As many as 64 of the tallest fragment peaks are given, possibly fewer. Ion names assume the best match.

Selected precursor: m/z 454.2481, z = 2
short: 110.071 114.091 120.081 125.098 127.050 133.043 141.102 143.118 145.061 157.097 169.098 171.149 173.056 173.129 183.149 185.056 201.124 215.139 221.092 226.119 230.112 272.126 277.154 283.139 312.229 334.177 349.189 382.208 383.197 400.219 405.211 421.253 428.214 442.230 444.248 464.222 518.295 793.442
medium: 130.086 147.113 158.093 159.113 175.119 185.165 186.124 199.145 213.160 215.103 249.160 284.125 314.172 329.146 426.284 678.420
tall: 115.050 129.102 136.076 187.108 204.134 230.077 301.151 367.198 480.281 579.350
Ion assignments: y1 (147.113), y2 (204.134), y3 (367.198), y4 (480.281), y5 (579.350), y6 (678.420), y7 (793.442), b2 (115.050), b3 (230.077), b4 (329.146), b5 (428.214), y1-H2O (129.102), y1-NH3 (130.086), y2-H2O (186.124), y2-NH3 (187.108), y3-H2O (349.189), a4 (301.151), a5 (400.219), int. GD-CO (145.061), int. VV-CO (171.149), int. GD (173.056), int. VL-CO (185.165), int. VV (199.145), int. VL (213.160), int. DV (215.103), int. YG (221.092), int. LY-CO (249.160), int. GDV (272.126), int. LY (277.154), int. VVL (312.229), int. DVV (314.172), int. LYG (334.177), immonium Y (136.076)
Candidates: {"GGDVVLYGK": "99%"}
Modified residues: none
Elemental formula: C41H66N10O13
Theoretical neutral mass: 906.4811 Da
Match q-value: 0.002
Protein: Threonine dehydratase 2 biosynthetic, chloroplastic (TD2, P25306)
Residues: 206-214
Organism: Solanum lycopersicum
Observed mass: 906.482 Da
Residues the ladder does not order: none

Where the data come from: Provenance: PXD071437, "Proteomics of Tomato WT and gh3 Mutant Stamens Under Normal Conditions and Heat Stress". The sample derives from Solanum lycopersicum. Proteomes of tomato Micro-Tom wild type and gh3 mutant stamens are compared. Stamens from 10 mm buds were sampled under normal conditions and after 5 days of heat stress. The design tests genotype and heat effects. Sample conditions: strain: Micro-Tom; material: stamens from 10 mm floral buds. The proteins had been digested by trypsin. Measured on Q Exactive.